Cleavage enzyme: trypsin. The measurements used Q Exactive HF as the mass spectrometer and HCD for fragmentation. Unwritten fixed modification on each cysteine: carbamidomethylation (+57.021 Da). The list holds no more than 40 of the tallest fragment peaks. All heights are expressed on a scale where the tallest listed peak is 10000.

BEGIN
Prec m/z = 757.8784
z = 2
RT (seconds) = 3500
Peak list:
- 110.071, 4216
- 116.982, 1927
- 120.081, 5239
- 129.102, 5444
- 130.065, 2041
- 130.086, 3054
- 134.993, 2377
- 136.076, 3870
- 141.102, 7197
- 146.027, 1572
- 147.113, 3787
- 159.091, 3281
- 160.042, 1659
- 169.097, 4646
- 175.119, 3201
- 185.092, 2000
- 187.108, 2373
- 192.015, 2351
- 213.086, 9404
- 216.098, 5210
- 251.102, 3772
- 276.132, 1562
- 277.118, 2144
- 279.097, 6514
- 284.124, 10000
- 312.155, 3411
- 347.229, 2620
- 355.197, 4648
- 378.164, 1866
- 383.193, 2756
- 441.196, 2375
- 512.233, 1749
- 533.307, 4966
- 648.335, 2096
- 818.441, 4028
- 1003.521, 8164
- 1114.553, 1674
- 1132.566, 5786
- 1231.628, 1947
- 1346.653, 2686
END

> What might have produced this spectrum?
APDVEGQGLDWSLK
Confidence: 0.99

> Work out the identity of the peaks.
129.10 → y1-H2O
130.09 → y1-NH3
141.10 → a2
147.11 → y1
159.09 → imm. W
169.10 → b2
185.09 → int(PD-CO)
213.09 → int(PD)
284.12 → b3
312.16 → int(PDV)
347.23 → y3
355.20 → a4
383.19 → b4
441.20 → int(PDVE)
512.23 → b5
533.31 → y4
648.34 → y5
818.44 → y7
1003.52 → y9
1114.55 → y10-H2O
1132.57 → y10
1231.63 → y11
1346.65 → y12

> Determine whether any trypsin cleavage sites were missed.
Missed cleavages: none.

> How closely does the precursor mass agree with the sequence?
We calculate m/z 757.8779, so the error is +0.6 ppm.

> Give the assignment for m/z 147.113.
m/z 147.113 is y1: the last residue (K), charge 1+.